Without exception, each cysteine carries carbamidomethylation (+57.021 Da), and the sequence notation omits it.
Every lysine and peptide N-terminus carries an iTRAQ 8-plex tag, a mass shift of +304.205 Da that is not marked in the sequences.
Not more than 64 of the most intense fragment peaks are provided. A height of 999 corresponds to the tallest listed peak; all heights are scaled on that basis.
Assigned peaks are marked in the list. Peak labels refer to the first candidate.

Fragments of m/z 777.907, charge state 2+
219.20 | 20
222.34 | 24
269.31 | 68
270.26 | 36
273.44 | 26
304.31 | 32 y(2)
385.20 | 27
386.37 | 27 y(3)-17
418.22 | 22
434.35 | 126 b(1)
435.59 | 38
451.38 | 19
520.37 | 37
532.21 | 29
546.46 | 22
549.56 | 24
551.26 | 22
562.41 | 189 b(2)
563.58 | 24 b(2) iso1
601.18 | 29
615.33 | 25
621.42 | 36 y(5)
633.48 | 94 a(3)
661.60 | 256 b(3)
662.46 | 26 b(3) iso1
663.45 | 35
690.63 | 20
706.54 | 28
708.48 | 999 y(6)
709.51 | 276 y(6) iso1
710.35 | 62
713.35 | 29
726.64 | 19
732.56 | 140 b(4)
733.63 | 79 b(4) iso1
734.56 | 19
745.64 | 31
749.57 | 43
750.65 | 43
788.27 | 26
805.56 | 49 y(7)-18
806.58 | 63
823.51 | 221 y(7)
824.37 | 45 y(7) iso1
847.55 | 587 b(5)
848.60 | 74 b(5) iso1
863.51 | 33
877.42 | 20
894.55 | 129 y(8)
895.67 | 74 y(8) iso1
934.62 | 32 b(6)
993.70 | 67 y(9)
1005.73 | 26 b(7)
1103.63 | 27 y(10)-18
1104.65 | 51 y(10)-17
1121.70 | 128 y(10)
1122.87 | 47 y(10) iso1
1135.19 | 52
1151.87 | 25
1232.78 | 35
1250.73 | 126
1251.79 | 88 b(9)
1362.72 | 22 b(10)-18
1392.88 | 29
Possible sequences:
1) EQVAN[Deamidated]SAFVER (0.99)
Elemental formula: C60[13C]7H107N18[15N]O23 | Theoretical neutral mass: 1553.7992 Da | Matched intensity: 77% | Backbone bonds with an ion: 8 of 10 | Precursor neutral mass: 1553.799 Da | Residues the ladder does not order: F8-V9, E10-R11

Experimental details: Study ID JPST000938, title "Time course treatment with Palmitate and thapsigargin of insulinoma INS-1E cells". Sample: Rattus rattus. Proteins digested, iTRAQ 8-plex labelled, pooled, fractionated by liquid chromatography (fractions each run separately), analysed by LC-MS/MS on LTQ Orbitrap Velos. Experimental condition: material: INS-1E insulinoma cells; strain: INS-1E. The protease used was trypsin. MS2 spectra: CID, acquired on LTQ Orbitrap Velos. Fragment tolerance: 0.5 m/z.